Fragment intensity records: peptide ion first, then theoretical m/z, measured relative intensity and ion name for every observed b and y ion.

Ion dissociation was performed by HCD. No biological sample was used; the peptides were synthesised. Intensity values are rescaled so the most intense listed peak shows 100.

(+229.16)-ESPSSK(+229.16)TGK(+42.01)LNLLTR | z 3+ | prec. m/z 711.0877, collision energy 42
m=175.119 i=77 y1,
m=276.167 i=18 y2,
m=359.213 i=100 b1,
m=389.251 i=12 y3,
m=446.245 i=47 b2,
m=502.335 i=8 y4,
m=529.322 i=2 y9^2,
m=537.813 i=11 b6^2,
m=588.337 i=8 b7^2,
m=616.378 i=15 y5,
m=616.848 i=10 b8^2,
m=630.330 i=7 b4,
m=701.901 i=36 b9^2,
m=707.951 i=5 y10^2,
m=717.362 i=7 b5,
m=729.462 i=11 y6,
m=751.467 i=5 y11^2,
m=758.443 i=24 b10^2,
m=794.983 i=4 y12^2,
m=815.464 i=40 b11^2,
m=843.509 i=27 y13^2,
m=872.006 i=7 b12^2,
m=887.025 i=17 y14^2,
m=899.567 i=3 y7,
m=928.548 i=2 b13^2,
m=956.589 i=14 y8,
m=979.072 i=11 b14^2,
m=1057.636 i=15 y9

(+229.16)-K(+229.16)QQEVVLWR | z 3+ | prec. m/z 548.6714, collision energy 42
m=175.119 i=59 y1,
m=294.218 i=10 b1^2,
m=358.247 i=11 b2^2,
m=361.198 i=11 y2,
m=422.276 i=20 b3^2,
m=474.282 i=9 y3,
m=486.798 i=100 b4^2,
m=536.332 i=55 b5^2,
m=573.351 i=10 y4,
m=585.866 i=23 b6^2,
m=587.428 i=4 b1,
m=642.408 i=3 b7^2,
m=672.419 i=12 y5,
m=801.462 i=6 y6,
m=929.520 i=5 y7,
m=972.588 i=3 b4,
m=1057.579 i=5 y8,
m=1071.656 i=2 b5

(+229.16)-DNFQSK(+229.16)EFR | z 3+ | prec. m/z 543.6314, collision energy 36
m=175.119 i=41 y1,
m=322.187 i=98 y2,
m=345.197 i=28 b1,
m=404.748 i=3 y4^2,
m=448.264 i=5 y5^2,
m=451.230 i=4 y3,
m=459.240 i=38 b2,
m=512.293 i=5 y6^2,
m=585.827 i=9 y7^2,
m=589.832 i=32 b6^2,
m=606.308 i=19 b3,
m=642.849 i=53 y8^2,
m=654.353 i=100 b7^2,
m=727.888 i=31 b8^2,
m=734.367 i=9 b4,
m=821.399 i=3 b5,
m=895.520 i=3 y5,
m=1023.578 i=2 y6

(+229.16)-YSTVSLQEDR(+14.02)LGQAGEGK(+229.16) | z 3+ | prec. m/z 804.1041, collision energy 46
m=376.276 i=31 y1,
m=393.234 i=86 b1,
m=433.297 i=83 y2,
m=480.266 i=70 b2,
m=562.340 i=15 y3,
m=579.843 i=18 y9^2,
m=581.313 i=100 b3,
m=619.361 i=50 y4,
m=637.357 i=7 y10^2,
m=680.382 i=61 b4,
m=690.398 i=36 y5,
m=767.414 i=74 b5,
m=768.417 i=19 b11^2,
m=818.457 i=4 y6,
m=875.478 i=24 y7,
m=880.498 i=16 b6,
m=988.562 i=12 y8,
m=1008.556 i=9 b7,
m=1009.539 i=5 y17^2,
m=1137.599 i=3 b8,
m=1158.679 i=3 y9,
m=1252.626 i=7 b9

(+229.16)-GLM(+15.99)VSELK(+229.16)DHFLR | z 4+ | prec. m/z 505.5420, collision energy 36
m=175.119 i=20 y1,
m=286.669 i=9 y4^2,
m=287.192 i=7 b1,
m=288.203 i=5 y2,
m=344.182 i=3 y5^2,
m=386.571 i=8 y7^3,
m=400.276 i=100 b2,
m=429.585 i=1 y8^3,
m=435.271 i=18 y3,
m=458.596 i=12 y9^3,
m=491.619 i=3 y10^3,
m=522.811 i=25 y6^2,
m=547.311 i=50 b3,
m=572.330 i=44 y4,
m=579.353 i=33 y7^2,
m=643.875 i=44 y8^2,
m=646.380 i=9 b4,
m=666.902 i=2 b8^2,
m=687.391 i=95 y9^2,
m=724.415 i=4 b9^2,
m=733.412 i=4 b5,
m=736.925 i=26 y10^2,
m=862.454 i=5 b6

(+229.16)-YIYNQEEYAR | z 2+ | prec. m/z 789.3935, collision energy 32
m=175.119 i=77 y1,
m=393.234 i=100 b1,
m=409.219 i=47 y3,
m=506.318 i=69 b2,
m=538.262 i=36 y4,
m=667.305 i=8 y5,
m=669.381 i=52 b3,
m=783.424 i=34 b4,
m=795.363 i=13 y6,
m=909.406 i=35 y7,
m=911.482 i=21 b5,
m=1040.525 i=32 b6,
m=1072.469 i=72 y8,
m=1169.568 i=63 b7,
m=1185.553 i=67 y9,
m=1332.631 i=17 b8,
m=1403.668 i=28 b9

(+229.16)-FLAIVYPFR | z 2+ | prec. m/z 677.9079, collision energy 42
m=175.119 i=75 y1,
m=322.187 i=3 y2,
m=377.239 i=70 b1,
m=419.240 i=34 y3,
m=490.323 i=47 b2,
m=561.360 i=100 b3,
m=582.303 i=16 y4,
m=674.444 i=94 b4,
m=681.372 i=13 y5,
m=773.512 i=51 b5,
m=794.456 i=10 y6,
m=865.493 i=20 y7,
m=936.576 i=9 b6,
m=978.577 i=21 y8

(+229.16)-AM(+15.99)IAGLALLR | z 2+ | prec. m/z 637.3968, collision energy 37
m=175.119 i=100 y1,
m=288.203 i=29 y2,
m=301.207 i=34 b1,
m=401.287 i=4 y3,
m=448.243 i=8 b2,
m=472.324 i=5 y4,
m=561.327 i=5 b3,
m=632.364 i=4 b4,
m=642.430 i=14 y6,
m=689.385 i=21 b5,
m=713.467 i=27 y7,
m=802.469 i=15 b6,
m=826.551 i=23 y8,
m=873.507 i=25 b7,
m=973.586 i=4 y9,
m=986.591 i=13 b8